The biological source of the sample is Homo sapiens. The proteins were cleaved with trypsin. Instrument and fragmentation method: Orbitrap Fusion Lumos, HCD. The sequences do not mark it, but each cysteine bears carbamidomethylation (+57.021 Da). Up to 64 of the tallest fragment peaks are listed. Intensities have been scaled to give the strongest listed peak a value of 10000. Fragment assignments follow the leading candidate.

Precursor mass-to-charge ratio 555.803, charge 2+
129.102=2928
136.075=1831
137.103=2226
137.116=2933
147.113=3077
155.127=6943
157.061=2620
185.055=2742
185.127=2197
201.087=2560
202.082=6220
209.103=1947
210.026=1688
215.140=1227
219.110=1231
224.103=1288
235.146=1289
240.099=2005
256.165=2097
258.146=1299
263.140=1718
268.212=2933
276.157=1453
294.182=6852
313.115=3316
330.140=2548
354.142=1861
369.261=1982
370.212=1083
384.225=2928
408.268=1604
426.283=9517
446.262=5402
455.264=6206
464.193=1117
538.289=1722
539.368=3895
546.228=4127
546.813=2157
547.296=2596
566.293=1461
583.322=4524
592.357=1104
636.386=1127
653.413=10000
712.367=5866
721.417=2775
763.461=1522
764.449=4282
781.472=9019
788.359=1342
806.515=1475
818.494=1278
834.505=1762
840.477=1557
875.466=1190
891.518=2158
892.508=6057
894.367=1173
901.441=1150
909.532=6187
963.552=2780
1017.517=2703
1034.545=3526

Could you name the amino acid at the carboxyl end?
K, that is, lysine.

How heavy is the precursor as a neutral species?
1109.591 Da. Working: subtract the proton mass 1.00728 from the m/z, then multiply by 2.

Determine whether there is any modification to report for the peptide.
Yes - a heavy SILAC label on K10.

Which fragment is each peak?
y1 at 155.127, y2 at 268.212, y3 at 369.261, y4 at 426.283, y5 at 539.368, y6 at 653.413, y7 at 781.472, y8 at 909.532, y8++ at 455.264, b2 at 202.082, b3 at 330.140, y1-H2O at 137.116, y4-H2O at 408.268, y6-NH3 at 636.386, y7-H2O at 763.461, y7-NH3 at 764.449, y8-H2O at 891.518, y8-NH3 at 892.508, y8-H2O++ at 446.262, b2-NH3 at 185.055, b3-NH3 at 313.115, p-NH3++ at 547.296, int TI at 215.140

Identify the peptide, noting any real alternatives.
SNQQNLGTIK(+8) (0.99)

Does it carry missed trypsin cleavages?
No missed cleavages.